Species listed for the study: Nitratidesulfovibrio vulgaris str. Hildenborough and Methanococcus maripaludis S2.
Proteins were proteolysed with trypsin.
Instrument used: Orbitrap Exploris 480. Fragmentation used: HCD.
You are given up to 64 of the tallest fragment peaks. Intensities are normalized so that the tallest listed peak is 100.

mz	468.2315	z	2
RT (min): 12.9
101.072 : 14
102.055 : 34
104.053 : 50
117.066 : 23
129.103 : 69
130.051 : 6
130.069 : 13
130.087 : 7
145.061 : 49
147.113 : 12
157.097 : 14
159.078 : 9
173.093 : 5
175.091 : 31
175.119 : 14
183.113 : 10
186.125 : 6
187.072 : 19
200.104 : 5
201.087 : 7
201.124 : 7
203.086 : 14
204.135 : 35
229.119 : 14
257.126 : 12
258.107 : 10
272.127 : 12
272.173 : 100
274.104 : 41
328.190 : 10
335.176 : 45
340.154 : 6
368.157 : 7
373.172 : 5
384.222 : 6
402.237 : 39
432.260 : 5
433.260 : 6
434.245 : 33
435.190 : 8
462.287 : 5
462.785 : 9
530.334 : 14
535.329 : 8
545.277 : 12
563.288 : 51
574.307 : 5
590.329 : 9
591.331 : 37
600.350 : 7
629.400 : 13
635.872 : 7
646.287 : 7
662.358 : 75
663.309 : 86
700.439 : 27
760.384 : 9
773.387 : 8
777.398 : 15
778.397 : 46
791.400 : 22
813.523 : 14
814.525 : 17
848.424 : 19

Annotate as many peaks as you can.
147.113 = y1 +K, 204.135 = y2 +G, 335.176 = y3 +M, 434.245 = y4 +V, 563.288 = y5 +E, 662.358 = y6 +V, 791.400 = y7 +E, 848.424 = y8 +G, 145.061 = b2 +SG, 274.104 = b3 +E, 373.172 = b4 +V, 129.103 = y1-H2O, 130.087 = y1-NH3, 186.125 = y2-H2O, 545.277 = y5-H2O, 773.387 = y7-H2O, 117.066 = a2, 328.190 = int(VEV), 102.055 = imm E, 104.053 = imm M

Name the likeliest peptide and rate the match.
{"SGEVEVMGK": "high, 99%"}
Apparently also in the isolation window: MAEGAQLAVKPSAK (3+, m/z 467.59): 203.086 = b2, 402.237 = y4, 530.334 = y5, 629.400 = y6, 700.439 = y7, 813.523 = y8